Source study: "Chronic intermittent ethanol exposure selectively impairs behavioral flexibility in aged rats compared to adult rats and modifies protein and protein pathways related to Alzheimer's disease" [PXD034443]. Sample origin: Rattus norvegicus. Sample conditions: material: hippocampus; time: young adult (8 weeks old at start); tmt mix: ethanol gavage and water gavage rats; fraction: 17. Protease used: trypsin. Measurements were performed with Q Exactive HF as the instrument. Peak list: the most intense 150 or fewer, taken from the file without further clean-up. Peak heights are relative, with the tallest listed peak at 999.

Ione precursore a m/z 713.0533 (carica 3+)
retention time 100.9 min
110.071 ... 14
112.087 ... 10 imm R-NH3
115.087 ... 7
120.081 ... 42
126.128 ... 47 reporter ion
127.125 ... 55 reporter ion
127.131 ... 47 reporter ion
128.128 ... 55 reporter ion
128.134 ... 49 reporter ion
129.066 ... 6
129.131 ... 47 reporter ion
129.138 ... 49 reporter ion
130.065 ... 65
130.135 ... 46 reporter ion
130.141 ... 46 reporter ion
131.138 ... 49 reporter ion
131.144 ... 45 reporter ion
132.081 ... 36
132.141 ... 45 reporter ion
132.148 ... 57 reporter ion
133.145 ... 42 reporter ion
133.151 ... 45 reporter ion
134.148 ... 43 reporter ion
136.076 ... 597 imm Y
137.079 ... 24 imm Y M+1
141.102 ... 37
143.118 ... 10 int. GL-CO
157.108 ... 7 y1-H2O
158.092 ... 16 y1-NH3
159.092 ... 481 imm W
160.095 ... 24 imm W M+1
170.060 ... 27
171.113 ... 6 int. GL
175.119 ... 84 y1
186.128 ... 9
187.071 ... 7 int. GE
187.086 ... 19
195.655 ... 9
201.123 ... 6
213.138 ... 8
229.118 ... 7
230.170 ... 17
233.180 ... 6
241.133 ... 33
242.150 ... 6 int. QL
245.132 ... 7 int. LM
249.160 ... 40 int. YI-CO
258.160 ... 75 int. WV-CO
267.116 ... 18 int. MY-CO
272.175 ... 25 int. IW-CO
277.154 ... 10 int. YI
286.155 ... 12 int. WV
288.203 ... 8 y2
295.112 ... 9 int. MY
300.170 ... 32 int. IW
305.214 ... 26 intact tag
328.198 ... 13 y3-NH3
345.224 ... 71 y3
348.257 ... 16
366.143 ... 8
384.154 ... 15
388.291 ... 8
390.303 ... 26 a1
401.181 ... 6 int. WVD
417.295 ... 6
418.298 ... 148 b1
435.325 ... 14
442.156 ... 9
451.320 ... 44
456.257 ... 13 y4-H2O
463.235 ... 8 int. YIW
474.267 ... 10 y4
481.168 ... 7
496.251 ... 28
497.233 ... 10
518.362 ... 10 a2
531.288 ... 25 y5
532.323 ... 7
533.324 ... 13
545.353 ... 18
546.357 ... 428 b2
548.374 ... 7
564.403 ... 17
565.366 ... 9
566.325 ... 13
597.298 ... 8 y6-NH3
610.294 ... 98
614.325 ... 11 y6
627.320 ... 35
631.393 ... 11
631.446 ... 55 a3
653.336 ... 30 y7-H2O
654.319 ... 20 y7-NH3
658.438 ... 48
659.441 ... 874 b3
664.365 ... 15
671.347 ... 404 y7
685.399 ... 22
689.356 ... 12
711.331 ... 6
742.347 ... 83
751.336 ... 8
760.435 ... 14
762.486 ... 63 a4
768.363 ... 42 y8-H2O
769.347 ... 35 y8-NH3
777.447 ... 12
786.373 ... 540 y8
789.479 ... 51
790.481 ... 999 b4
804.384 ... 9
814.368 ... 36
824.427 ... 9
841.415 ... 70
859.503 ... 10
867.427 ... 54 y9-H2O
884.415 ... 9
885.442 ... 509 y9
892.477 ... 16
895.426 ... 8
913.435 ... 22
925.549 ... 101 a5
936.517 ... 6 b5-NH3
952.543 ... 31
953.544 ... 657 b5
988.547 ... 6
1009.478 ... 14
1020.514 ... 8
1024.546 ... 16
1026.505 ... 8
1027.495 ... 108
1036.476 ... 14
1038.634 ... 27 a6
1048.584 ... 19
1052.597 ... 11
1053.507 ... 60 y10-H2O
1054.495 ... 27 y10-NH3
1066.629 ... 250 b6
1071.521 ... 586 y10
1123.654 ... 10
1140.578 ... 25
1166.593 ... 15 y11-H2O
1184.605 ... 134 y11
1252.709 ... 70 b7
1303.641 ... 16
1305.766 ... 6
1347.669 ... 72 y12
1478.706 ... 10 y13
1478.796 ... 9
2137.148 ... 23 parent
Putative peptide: [TMTpro]-IQLMYIWVDGT[Dehydrated]GEGLR (prob. 55%); [TMTpro]-IQLMYIWVDGTGE[Dehydrated]GLR (prob. 35%)
The peaks do not settle the modification site.
Neutral mass: 2136.138 Da